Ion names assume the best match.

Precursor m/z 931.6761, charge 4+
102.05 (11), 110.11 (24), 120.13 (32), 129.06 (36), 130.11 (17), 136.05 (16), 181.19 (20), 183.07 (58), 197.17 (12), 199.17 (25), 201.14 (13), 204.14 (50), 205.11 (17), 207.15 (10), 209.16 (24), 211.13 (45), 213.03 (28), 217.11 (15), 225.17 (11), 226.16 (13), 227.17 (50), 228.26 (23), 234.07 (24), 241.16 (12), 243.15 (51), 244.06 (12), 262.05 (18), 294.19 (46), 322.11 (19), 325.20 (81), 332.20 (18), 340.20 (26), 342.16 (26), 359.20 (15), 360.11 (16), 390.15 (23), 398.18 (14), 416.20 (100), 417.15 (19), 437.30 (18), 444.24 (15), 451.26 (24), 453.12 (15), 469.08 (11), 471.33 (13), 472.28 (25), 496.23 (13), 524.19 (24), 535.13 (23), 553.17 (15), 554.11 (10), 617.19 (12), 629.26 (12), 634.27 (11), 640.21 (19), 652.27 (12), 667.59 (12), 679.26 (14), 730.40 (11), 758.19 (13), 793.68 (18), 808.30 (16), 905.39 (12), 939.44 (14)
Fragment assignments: y2 +GK 204.14; y4 +PD 416.20; y5 +H 553.17; y6 +S 640.21; y9 +GEI 939.44; b2 +EP 227.17; b3 +L 340.20; y1-H2O 129.06; y4-H2O 398.18; b4-H2O 451.26; a1 102.05; a2 199.17; immonium H 110.11; immonium F 120.13; immonium Y 136.05; y4 iso1 417.15
Peptide: EPLEPLNFPDPEYKEEEEDQDIQGEISHPDGK, 90%
Explained intensity: 33%; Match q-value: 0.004; Observed mass: 3722.675 Da; Stretches of unproven order: E1-P2, E4-Q23, G24-I26, P29-D30, G31-K32

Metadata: Enzymatic digestion was performed using trypsin. Instrument of acquisition: Orbitrap Fusion Lumos. Fragment m/z values are accurate only to about 0.5.